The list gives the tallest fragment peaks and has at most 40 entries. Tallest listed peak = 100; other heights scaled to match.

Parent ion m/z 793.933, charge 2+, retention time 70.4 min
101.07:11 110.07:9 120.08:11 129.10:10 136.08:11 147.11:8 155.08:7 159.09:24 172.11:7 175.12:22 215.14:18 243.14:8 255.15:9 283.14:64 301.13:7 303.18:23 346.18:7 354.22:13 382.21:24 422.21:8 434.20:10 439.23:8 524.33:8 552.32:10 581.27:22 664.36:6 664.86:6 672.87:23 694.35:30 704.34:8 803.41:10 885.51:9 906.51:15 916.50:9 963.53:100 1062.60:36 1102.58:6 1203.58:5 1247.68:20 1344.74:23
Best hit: LEPGQVGIVLFGSDR
Conf.: firm
Could also be: n/a
Calculated mass: 1585.8464 Da
From protein: ATP synthase subunit alpha, mitochondrial (ATP1, P07251)
Residues: 103-117
Taxon: Saccharomyces cerevisiae
Order not shown by the fragments: L1-E2, G4-Q5, I8-V9, G12-D14
Fragment ions:
101.07	Imm-Q
120.08	Imm-F
155.08	int(PG)
175.12	y1
215.14	a2
243.14	b2
283.14	int(PGQ)
382.21	int(PGQV)
434.20	y4
439.23	int(PGQVG)
552.32	int(PGQVGI)
581.27	y5
664.36	y13-NH3²⁺
664.86	y13-NH3²⁺ M+1
672.87	y13²⁺
694.35	y6
906.51	y8
963.53	y9
1062.60	y10
1247.68	y12
1344.74	y13

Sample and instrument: The sample was taken from Saccharomyces cerevisiae. Recorded for this sample: material: mitochondria; genotype: fmp40 deletion; method: Orbitrap Exploris 480, DDA positive mode. The enzyme used for digestion was trypsin. Note that fragmentation was by HCD.